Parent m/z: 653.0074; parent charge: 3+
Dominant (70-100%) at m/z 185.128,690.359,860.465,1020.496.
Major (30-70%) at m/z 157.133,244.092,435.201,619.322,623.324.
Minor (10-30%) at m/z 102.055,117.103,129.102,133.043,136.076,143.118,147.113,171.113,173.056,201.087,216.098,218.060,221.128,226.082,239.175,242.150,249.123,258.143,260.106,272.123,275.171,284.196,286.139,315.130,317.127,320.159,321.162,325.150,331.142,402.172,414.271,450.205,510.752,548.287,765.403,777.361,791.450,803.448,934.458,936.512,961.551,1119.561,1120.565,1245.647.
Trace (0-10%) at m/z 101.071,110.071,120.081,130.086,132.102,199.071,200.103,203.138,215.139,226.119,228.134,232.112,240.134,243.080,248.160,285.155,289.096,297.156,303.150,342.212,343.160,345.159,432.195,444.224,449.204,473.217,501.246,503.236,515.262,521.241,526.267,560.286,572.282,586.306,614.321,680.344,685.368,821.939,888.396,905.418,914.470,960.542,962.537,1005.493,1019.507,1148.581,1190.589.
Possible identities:
1. NEALGLNPPHGLDMHITK 99%
PTMs: none; Calculated mass: 1955.9887 Da; Error: +5.9 ppm; Cleavages seen: 10 of 17; Measured neutral mass: 1956.000 Da; Stretches of unproven order: N1-E2, G5-L6, G11-I16
Peak identities:
  102.06 Imm-E
  110.07 Imm-H
  129.10 y1-H2O
  130.09 y1-NH3
  147.11 y1
  216.10 a2
  226.08 b2-H2O
  244.09 b2
  248.16 y2
  315.13 b3
  526.27 y9++
  614.32 y11-H2O++
  623.32 y11++
  680.34 y12++
  765.40 y14++
  821.94 y15++
  914.47 y8
  1148.58 y10
  1245.65 y11

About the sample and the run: Digestion was done with trypsin. How were the ions fragmented? By HCD.